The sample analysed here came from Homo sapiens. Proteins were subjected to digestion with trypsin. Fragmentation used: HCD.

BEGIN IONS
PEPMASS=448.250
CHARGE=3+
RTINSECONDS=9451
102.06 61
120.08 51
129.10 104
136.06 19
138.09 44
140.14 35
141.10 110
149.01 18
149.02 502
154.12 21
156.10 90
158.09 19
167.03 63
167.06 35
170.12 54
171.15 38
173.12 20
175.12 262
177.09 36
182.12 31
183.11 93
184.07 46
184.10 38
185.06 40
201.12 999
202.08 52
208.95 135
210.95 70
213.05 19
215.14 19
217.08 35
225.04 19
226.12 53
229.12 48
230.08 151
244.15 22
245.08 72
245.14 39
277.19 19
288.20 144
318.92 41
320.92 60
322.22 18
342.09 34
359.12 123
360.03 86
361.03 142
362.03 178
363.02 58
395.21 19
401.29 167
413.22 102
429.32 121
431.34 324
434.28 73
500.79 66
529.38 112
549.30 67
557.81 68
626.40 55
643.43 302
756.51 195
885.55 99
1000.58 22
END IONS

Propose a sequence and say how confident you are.
DLNDEINKLLR - 0.99

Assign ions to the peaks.
175.12 = y1 | 288.20 = y2 | 401.29 = y3 | 529.38 = y4 | 643.43 = y5 | 322.22 = y5++ | 756.51 = y6 | 885.55 = y7 | 1000.58 = y8 | 500.79 = y8++ | 557.81 = y9++ | 229.12 = b2 | 158.09 = y1-NH3 | 626.40 = y5-NH3 | 434.28 = y7-H2O++ | 549.30 = y9-NH3++ | 201.12 = a2 | 202.08 = int(ND-CO) | 217.08 = int(DE-CO) | 230.08 = int(ND) | 245.08 = int(DE) | 359.12 = int(NDE) | 102.06 = E immonium

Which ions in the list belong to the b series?
b2.

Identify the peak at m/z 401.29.
Peak m/z 401.29 -> y3: the last 3 residues (LLR), charge 1+.